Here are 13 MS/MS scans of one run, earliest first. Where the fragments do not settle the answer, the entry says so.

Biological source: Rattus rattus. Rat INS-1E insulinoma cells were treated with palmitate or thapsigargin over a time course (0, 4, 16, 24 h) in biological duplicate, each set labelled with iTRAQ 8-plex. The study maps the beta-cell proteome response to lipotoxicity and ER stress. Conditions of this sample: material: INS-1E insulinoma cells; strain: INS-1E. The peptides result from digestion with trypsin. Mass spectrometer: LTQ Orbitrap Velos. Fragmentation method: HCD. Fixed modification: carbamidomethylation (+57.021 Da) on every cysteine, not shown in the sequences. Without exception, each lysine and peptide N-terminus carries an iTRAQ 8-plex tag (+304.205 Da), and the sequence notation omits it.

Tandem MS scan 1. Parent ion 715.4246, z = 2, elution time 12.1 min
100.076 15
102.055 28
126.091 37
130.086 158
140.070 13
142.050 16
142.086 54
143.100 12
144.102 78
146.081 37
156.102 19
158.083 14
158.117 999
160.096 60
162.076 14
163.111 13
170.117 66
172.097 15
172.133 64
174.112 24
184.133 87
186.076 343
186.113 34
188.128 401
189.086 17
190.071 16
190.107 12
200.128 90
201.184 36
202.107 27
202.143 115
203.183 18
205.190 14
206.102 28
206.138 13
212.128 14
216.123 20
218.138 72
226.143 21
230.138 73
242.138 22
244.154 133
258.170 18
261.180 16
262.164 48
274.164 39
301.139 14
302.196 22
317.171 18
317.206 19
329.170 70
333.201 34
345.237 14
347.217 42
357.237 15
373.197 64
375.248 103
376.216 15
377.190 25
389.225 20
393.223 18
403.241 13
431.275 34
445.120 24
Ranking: unknown

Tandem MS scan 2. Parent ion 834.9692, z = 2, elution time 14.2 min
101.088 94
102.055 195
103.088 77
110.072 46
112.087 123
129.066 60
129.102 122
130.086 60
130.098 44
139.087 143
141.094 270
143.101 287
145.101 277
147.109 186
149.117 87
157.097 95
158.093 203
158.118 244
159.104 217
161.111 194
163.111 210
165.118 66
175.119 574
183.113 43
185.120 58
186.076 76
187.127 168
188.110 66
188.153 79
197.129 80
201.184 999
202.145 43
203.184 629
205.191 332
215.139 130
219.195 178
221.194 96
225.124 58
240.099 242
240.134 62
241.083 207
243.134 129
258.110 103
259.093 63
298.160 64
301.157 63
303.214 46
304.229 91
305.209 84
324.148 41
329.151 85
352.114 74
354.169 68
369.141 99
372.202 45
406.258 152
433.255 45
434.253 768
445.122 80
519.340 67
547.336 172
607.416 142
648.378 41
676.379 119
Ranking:
- ELEEQEKR	0.85
PTMs: only the fixed ones | Calculated mass: 1667.9304 Da | Share of listed intensity explained: 26%
Assigned peaks: 102.06 is Imm-E; 112.09 is Imm-R-NH3; 158.09 is y1-NH3; 175.12 is y1; 305.21 is whole tag; 406.26 is a1; 434.25 is b1; 519.34 is a2; 547.34 is b2; 607.42 is y2; 648.38 is a3; 676.38 is b3

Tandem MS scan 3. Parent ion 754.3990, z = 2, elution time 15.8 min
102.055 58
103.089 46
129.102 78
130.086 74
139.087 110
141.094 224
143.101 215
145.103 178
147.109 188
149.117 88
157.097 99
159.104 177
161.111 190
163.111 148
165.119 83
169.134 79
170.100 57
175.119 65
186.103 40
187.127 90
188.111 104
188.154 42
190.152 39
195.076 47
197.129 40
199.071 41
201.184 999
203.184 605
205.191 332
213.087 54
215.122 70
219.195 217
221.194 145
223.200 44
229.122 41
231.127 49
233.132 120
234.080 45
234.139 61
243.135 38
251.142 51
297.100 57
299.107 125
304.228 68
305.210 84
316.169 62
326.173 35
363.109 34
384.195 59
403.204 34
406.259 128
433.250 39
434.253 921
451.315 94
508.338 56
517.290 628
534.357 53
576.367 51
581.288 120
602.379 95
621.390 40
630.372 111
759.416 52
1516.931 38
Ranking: unknown

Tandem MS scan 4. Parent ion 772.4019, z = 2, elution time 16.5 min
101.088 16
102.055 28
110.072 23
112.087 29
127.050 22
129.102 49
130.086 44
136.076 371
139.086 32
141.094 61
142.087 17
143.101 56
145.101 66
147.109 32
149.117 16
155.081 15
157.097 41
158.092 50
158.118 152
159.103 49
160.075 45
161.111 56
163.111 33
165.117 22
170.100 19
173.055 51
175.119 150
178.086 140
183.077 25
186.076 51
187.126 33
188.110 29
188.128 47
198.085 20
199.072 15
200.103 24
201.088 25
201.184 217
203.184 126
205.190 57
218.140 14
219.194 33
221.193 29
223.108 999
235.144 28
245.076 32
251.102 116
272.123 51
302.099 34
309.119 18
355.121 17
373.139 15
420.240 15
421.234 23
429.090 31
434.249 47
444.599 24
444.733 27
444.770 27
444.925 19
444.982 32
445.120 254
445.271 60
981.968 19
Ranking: unidentified

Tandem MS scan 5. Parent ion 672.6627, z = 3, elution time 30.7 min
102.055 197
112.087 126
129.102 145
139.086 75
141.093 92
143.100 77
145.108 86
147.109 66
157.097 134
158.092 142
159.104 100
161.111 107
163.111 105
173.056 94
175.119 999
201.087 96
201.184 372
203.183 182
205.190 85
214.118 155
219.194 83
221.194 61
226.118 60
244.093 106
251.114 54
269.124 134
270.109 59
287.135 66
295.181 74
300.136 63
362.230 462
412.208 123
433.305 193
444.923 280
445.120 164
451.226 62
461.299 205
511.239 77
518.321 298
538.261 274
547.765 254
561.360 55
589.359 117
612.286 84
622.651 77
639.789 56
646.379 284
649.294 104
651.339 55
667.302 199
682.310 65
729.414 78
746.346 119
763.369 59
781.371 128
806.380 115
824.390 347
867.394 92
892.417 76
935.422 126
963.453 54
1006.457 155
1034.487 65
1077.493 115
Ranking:
- GVGAGM[+15.9949]EAAERESFER	0.99
PTMs: oxidation on M6 | Calculated mass: 2014.9685 Da | Share of listed intensity explained: 57%
Assigned peaks: 102.06 is Imm-E; 112.09 is Imm-R-NH3; 129.10 is VG-CO internal; 157.10 is VG internal; 158.09 is y1-NH3; 175.12 is y1; 201.09 is EA internal; 226.12 is y3²⁺; 287.14 is y2-NH3; 362.23 is b1; 412.21 is y6²⁺; 433.31 is a2; 451.23 is y3; 461.30 is b2; 518.32 is b3; 538.26 is y4; 547.77 is y9²⁺; 561.36 is a4; 589.36 is b4; 612.29 is y10²⁺; 646.38 is b5; 649.29 is y5-H2O; 667.30 is y5; 729.41 is b6-CH4SO; 806.38 is y6-NH3; 935.42 is y7-NH3; 1006.46 is y8-NH3; 1077.49 is y9-NH3

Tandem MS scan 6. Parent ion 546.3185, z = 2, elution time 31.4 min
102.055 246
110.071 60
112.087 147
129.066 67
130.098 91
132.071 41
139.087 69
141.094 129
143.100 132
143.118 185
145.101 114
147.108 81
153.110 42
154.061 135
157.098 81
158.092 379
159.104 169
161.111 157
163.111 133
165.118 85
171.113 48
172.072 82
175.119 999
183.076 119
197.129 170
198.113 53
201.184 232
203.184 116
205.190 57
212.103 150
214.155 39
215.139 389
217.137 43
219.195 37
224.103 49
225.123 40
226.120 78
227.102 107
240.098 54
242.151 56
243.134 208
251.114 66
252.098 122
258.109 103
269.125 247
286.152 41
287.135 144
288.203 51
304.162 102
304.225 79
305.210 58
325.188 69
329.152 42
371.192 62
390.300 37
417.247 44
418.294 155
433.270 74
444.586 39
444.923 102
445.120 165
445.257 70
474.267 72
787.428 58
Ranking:
- IEAGIER	0.90
PTMs: only the fixed ones | Calculated mass: 1090.6289 Da | Share of listed intensity explained: 35%
Assigned peaks: 102.06 is Imm-E; 112.09 is Imm-R-NH3; 158.09 is y1-NH3; 175.12 is y1; 240.10 is EAG-H2O internal; 242.15 is AGI internal; 258.11 is EAG internal; 286.15 is y2-H2O; 287.14 is y2-NH3; 304.16 is y2; 305.21 is whole tag; 371.19 is EAGI internal; 390.30 is a1; 417.25 is y3; 418.29 is b1; 474.27 is y4

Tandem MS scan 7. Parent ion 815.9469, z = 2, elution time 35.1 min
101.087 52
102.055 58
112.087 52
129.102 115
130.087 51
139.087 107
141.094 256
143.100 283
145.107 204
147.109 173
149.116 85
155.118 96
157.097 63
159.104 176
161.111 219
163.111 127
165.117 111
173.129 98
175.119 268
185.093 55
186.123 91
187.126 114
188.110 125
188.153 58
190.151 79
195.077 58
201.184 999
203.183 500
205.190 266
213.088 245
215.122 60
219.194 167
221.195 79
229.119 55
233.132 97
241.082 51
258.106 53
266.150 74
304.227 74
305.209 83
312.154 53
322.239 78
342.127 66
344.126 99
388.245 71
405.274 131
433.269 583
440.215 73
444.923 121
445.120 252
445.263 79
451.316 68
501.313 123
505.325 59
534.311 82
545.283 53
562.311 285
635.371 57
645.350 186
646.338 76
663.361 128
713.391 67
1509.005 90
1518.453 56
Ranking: unidentified

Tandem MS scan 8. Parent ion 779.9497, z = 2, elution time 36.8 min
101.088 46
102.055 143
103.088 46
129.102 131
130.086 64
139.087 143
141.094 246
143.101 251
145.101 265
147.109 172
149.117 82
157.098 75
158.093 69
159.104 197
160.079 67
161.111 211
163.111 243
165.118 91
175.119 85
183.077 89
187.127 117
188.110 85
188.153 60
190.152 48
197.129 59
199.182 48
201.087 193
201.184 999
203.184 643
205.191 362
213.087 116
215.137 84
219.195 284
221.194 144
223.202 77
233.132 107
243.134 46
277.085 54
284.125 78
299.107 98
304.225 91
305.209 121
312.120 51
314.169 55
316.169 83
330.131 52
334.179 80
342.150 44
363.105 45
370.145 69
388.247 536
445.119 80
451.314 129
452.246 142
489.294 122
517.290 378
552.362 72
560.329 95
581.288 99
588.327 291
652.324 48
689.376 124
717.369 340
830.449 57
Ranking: unassigned

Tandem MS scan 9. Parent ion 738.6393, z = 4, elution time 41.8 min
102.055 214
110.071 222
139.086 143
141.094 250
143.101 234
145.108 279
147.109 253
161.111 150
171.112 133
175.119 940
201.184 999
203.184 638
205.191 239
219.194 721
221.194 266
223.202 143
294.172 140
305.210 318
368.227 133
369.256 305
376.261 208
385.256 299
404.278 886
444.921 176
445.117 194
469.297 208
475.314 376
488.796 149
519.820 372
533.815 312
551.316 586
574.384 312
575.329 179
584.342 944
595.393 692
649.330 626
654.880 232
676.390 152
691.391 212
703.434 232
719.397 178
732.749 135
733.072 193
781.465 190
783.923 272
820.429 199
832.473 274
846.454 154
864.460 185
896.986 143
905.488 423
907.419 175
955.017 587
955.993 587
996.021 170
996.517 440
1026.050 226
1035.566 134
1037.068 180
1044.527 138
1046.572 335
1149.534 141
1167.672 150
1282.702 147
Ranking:
- AQTATSPPTADRDAALNGQGEPIPLR	0.90
PTMs: only the fixed ones | Calculated mass: 2950.5415 Da | Share of listed intensity explained: 21%
Assigned peaks: 102.06 is Imm-E; 175.12 is y1; 305.21 is whole tag; 368.23 is y3-NH3; 376.26 is b1; 385.26 is y3; 595.39 is y5; 676.39 is b4; 781.47 is y7; 846.45 is b6-H2O; 864.46 is b6; 896.99 is y17²⁺; 996.02 is y19²⁺; 1035.57 is y20-H2O²⁺; 1044.53 is y20²⁺

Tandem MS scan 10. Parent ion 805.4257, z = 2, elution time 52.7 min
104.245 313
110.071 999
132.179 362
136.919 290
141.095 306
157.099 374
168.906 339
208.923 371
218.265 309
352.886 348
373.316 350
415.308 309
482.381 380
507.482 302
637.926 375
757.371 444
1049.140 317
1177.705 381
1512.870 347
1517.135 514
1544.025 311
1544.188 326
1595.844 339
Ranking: none found

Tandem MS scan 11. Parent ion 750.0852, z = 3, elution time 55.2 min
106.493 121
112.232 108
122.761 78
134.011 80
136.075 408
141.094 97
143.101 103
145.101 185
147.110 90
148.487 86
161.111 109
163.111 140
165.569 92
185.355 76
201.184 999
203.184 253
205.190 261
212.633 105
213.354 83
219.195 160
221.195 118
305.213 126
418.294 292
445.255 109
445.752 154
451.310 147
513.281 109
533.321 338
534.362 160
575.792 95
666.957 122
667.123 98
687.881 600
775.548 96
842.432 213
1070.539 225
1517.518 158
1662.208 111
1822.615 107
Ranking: none found

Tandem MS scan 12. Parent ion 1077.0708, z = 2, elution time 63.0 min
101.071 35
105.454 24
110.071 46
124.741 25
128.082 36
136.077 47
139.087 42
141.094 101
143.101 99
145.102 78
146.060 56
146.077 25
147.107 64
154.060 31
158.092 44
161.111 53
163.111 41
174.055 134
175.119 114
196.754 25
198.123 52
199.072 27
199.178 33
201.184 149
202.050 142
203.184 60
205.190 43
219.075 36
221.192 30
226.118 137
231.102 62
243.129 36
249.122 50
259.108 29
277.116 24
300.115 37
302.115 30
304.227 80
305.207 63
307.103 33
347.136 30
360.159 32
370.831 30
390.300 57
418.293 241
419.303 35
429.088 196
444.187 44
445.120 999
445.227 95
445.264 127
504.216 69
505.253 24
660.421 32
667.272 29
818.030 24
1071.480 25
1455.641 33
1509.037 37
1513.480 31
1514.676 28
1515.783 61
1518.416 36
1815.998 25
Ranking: unidentified

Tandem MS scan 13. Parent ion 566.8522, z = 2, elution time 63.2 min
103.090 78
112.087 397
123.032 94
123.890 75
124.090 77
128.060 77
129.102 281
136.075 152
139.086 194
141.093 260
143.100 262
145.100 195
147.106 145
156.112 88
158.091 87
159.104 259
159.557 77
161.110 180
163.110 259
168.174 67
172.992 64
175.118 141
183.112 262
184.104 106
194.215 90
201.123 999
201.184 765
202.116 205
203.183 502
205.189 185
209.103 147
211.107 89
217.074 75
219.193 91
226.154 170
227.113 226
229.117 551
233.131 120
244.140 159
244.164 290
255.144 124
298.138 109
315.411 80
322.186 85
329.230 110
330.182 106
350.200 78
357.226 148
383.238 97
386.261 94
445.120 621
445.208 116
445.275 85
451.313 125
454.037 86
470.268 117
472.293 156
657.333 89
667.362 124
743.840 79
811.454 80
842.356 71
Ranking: unidentified